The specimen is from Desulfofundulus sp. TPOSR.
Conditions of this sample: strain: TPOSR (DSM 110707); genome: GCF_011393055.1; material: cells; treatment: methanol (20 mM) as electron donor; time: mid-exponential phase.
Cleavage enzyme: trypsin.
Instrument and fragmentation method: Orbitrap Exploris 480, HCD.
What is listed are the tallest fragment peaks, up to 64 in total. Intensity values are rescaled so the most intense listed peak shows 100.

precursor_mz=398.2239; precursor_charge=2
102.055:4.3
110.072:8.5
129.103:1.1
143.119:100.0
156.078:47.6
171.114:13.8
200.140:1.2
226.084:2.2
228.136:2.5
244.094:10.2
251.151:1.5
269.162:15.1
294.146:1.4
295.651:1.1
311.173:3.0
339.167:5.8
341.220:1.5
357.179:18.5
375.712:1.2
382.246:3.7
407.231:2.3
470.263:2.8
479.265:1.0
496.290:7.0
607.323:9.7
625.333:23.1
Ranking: {"GIENLIH": "99%"}
Mods: none
Error: +5.8 ppm
Intensity explained: 97%
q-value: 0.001
Protein: Formate--tetrahydrofolate ligase (fhs, A0A1M6DXT7)
Position in protein: 385-391
Measured neutral mass: 794.433 Da
Order not fixed by the main ion series: G1-I2
Matched peaks: a2 143.12, y1 156.08, y5 625.33, int IEN 357.18, y2 269.16, b2 171.11, int EN 244.09, y5-H2O 607.32, imm(H) 110.07, y4 496.29, int IEN-H2O 339.17, imm(E) 102.06, y3 382.25, int IENL 470.26, int NL 228.14, int EN-H2O 226.08, int NLI 341.22, y2-H2O 251.15, int NL-CO 200.14, y4-NH3 479.27